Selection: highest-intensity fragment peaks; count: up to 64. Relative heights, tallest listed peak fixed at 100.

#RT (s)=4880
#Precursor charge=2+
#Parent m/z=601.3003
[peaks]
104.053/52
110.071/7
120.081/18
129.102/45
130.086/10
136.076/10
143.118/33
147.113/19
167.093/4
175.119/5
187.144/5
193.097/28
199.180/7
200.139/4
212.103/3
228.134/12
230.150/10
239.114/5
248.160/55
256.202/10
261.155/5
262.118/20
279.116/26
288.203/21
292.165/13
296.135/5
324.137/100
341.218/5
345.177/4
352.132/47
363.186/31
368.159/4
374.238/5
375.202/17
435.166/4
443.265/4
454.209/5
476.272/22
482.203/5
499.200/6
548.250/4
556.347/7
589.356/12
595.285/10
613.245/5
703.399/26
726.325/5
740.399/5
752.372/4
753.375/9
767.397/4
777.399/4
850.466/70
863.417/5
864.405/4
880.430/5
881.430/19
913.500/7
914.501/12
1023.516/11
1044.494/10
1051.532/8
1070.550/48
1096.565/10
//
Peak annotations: 104.053 (M immonium), 120.081 (F immonium), 129.102 (y1-H2O), 130.086 (y1-NH3), 136.076 (Y immonium), 147.113 (y1), 200.139 (internal NL-CO), 228.134 (internal NL), 230.150 (y2-H2O), 248.160 (y2), 262.118 (internal FN), 324.137 (a2), 341.218 (internal NLI), 345.177 (y3-H2O), 352.132 (b2), 363.186 (y3), 375.202 (internal FNL), 476.272 (y4), 499.200 (b3), 589.356 (y5), 613.245 (b4), 703.399 (y6), 726.325 (b5), 850.466 (y7)
Likeliest peptide: [Carbamidomethyl]-MYFNLIDTK - 0.40 or anything else - 0.60

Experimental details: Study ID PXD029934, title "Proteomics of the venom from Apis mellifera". The biological source of the sample is Apis mellifera. Crude venom squeezed from glands and reservoirs into water; reduced, alkylated, trypsin-digested, desalted on C18; nano-LC on Acclaim PepMap C18 (123 min gradient) with Q Exactive HF-X, label-free data-dependent acquisition. Experimental condition: material: crude venom. Proteins were digested with trypsin. MS used: Q Exactive HF-X.